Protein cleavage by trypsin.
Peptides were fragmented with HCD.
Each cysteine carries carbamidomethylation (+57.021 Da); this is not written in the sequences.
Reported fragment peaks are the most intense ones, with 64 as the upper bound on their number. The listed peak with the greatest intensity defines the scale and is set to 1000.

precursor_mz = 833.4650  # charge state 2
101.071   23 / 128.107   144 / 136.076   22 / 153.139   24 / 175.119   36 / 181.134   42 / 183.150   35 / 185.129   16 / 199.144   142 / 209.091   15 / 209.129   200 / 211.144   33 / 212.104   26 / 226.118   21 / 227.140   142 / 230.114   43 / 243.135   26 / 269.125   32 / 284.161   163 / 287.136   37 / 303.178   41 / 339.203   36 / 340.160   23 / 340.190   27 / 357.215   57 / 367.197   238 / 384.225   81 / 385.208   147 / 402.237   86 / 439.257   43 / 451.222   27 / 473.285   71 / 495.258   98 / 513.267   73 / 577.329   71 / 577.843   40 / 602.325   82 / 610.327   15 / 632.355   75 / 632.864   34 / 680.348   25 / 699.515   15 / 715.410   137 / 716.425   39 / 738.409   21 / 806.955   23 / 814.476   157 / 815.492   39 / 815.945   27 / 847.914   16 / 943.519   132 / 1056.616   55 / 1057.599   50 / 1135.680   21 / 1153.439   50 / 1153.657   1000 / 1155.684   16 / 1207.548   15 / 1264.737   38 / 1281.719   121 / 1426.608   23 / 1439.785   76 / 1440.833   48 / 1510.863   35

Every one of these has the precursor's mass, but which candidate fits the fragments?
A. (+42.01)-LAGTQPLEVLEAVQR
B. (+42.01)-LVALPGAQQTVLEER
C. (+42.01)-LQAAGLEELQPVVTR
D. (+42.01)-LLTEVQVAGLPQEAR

A
Looking at matched b and y ions, we get 17 for A, 1 for B, 2 for C and 1 for D.

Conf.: 0.99
What each peak is:
m/z 101.071: imm Q
m/z 128.107: a1
m/z 175.119: y1
m/z 183.150: internal-PL-CO
m/z 199.144: a2
m/z 209.129: b2-H2O
m/z 211.144: internal-PL
m/z 212.104: internal-TQ-H2O
m/z 226.118: internal-QP
m/z 227.140: b2
m/z 230.114: internal-TQ
m/z 243.135: internal-LE
m/z 269.125: internal-GTQ-H2O
m/z 284.161: b3
m/z 287.136: internal-GTQ
m/z 303.178: y2
m/z 339.203: internal-QPL
m/z 340.190: internal-PLE
m/z 357.215: a4
m/z 367.197: b4-H2O
m/z 385.208: b4
m/z 439.257: internal-PLEV
m/z 473.285: y4
m/z 495.258: b5-H2O
m/z 513.267: b5
m/z 577.329: y10++
m/z 602.325: y5
m/z 610.327: b6
m/z 632.355: y11-H2O++
m/z 715.410: y6
m/z 814.476: y7
m/z 943.519: y8
m/z 1056.616: y9
m/z 1153.657: y10
m/z 1281.719: y11
m/z 1439.785: y13